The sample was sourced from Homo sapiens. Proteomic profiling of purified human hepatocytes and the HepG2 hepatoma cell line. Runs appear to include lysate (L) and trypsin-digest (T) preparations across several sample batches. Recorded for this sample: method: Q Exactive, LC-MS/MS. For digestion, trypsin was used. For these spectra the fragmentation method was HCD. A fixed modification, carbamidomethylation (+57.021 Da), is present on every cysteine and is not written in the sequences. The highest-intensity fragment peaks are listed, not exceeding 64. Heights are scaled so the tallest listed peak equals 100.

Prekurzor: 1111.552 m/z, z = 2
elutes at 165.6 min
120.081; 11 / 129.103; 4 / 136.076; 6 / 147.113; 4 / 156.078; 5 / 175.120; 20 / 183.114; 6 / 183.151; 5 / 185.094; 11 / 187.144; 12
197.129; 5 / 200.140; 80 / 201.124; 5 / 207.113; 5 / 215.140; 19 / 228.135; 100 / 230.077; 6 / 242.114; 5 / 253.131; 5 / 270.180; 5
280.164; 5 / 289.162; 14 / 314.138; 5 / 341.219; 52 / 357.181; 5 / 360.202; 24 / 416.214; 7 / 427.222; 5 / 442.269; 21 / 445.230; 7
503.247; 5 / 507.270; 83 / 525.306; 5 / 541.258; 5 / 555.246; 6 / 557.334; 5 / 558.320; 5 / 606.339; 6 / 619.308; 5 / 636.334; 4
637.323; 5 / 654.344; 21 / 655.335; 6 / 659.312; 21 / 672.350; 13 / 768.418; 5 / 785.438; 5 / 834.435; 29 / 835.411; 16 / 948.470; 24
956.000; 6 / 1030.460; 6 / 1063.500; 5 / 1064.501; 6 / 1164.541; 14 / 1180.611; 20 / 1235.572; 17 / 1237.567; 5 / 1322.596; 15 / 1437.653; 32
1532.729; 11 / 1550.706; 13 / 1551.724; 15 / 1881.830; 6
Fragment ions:
ion	m/z
y1 +R	175.12
y2 +N	289.16
y3 +A	360.20
y4 +F	507.27
y5 +V	606.34
y7 +PM	834.44
y8 +N	948.47
y9 +D	1063.50
y10 +T	1164.54
y11 +A	1235.57
y12 +S	1322.60
y13 +N(deam)	1437.65
y14 +L	1550.71
y17 +TTE	1881.83
b2 +NI	228.14
b3 +I	341.22
b4 +T	442.27
b6 +TE	672.35
b7 +L	785.44
y14-H2O	1532.73
b5-H2O	525.31
b6-H2O	654.34
b6-NH3	655.34
b7-NH3	768.42
a2	200.14
IT-CO internal	187.14
IT-H2O internal	197.13
IT internal	215.14
DN internal	230.08
ITTE internal	445.23
F immonium	120.08
y9 13C	1064.50
Interpretation: NIITTELN(deam)SATDNPMVFANR (confidence 0.99)
Modifications: deamidation on N8
Chemical formula: C94H152N26O34S
Theoretical neutral mass: 2221.0685 Da
Share of listed intensity explained: 76%
Cleavages seen: 16 of 19
From protein: Histidine ammonia-lyase (HAL, P42357)
Protein's organism: Homo sapiens
Observed mass: 2221.089 Da
Order taken from the database: N1-I2, T5-E6, P14-M15